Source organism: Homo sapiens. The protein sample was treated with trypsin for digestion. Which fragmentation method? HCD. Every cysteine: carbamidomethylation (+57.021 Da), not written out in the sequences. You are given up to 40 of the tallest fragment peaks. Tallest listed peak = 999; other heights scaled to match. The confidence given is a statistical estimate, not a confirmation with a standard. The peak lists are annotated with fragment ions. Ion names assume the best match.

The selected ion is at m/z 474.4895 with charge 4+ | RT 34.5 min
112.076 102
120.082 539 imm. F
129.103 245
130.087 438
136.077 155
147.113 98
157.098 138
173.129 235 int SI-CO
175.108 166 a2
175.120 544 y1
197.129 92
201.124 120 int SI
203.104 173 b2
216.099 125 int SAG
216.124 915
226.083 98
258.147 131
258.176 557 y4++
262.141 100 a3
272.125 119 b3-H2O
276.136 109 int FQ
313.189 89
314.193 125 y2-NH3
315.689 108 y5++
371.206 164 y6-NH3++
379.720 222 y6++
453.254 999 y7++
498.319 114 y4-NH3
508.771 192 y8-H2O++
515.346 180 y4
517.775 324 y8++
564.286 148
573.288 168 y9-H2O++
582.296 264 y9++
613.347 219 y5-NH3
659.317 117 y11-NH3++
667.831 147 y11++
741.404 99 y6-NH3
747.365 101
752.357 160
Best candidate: TTSISAGNEEFQDAIRR
Certainty: 0.99
Next best: none in contention
Calculated mass: 1893.9181 Da
Precursor mass error: +5.7 ppm
Matched intensity: 68%
Protein's organism: Homo sapiens
Neutral mass: 1893.929 Da
Residues the ladder does not order: S3-A6, G7-N8, A14-R16